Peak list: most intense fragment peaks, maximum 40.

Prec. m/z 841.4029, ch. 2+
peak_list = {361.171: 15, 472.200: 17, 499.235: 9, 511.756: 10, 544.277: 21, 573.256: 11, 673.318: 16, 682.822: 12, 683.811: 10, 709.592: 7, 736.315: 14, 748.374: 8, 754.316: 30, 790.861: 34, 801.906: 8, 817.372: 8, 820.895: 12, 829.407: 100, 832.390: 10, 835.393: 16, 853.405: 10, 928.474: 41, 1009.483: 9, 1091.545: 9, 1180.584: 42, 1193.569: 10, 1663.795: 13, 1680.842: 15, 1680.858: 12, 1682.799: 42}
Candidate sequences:
1) STATETYVGVEPDANK (90%)
Chemical formula: C71H112N18O29; Calculated monoisotopic mass: 1680.7843 Da; Precursor error: +4.2 ppm; Matched intensity: 56%; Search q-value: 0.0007; Measured neutral mass: 1680.791 Da; Cleavage: one end was not made by the enzyme; Residues the ladder does not order: S1-T4, E5-T6, G9-V10, P12-K16
Assigned peaks: b_4 = 361.171, b_5-H2O = 472.200, y_5 = 544.277, b_6-H2O = 573.256, y_6 = 673.318, b_7-H2O = 736.315, b_7 = 754.316, y_8 = 829.407, precursor-H2O++ = 832.390, b_8-H2O = 835.393, b_8 = 853.405, y_9 = 928.474, b_10 = 1009.483, y_10 = 1091.545

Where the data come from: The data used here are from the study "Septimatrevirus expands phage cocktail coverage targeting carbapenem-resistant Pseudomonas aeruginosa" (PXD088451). For digestion, trypsin was used. The instrument was timsTOF HT.